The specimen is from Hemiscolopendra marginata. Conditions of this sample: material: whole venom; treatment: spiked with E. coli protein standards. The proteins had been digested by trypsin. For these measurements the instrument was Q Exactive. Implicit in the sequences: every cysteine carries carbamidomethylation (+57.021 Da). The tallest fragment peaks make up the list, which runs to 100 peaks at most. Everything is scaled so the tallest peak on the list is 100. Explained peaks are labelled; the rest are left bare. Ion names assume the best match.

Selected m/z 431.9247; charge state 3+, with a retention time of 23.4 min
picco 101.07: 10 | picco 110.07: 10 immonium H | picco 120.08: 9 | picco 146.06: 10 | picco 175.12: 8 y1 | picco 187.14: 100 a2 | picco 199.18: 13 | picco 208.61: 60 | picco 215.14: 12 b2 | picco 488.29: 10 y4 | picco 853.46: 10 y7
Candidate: TLILDLHNKAR, probability 0.90
Modified residues: none
Backbone bonds with an ion: 4 of 10